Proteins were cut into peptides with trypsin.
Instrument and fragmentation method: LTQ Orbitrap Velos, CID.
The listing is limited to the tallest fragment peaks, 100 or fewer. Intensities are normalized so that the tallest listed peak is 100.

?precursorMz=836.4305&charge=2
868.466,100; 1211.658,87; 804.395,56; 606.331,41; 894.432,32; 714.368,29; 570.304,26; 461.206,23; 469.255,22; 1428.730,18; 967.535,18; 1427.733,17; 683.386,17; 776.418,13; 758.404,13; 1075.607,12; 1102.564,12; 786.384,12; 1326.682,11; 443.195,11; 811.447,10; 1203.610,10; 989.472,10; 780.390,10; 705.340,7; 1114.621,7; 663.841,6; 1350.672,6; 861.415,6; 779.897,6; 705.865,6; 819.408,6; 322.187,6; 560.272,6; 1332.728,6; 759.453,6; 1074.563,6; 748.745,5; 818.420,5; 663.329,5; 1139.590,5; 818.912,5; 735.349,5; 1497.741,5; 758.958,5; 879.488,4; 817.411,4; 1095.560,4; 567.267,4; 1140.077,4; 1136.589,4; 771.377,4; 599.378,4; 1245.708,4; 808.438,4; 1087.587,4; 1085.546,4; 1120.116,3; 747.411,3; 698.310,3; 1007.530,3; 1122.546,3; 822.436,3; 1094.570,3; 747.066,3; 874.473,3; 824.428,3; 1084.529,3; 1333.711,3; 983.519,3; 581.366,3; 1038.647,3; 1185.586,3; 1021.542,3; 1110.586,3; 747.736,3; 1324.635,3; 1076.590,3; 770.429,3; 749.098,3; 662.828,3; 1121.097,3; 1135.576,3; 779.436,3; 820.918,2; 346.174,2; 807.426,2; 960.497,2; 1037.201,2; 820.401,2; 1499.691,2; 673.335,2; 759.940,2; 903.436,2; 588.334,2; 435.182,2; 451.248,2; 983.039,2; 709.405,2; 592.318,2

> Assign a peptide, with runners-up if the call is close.
1. IMTDPFVGQLTFFR	almost certain, 99%

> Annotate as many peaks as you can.
322.187 = y(2) | 469.255 = y(3) | 570.304 = y(4) | 683.386 = y(5) | 811.447 = y(6) | 868.466 = y(7) | 967.535 = y(8) | 1211.658 = y(10) | 606.331 = y(10)++ | 1326.682 = y(11) | 663.841 = y(11)++ | 1427.733 = y(12) | 714.368 = y(12)++ | 779.897 = y(13)++ | 346.174 = b(3) | 461.206 = b(4) | 804.395 = b(7) | 861.415 = b(8) | 989.472 = b(9) | 1102.564 = b(10) | 1203.610 = b(11) | 1350.672 = b(12) | 1497.741 = b(13) | 771.377 = y(13)-NH3++ | 443.195 = b(4)-H2O | 786.384 = b(7)-H2O | 1185.586 = b(11)-H2O | 1074.563 = a(10) | 1428.730 = y(12) iso1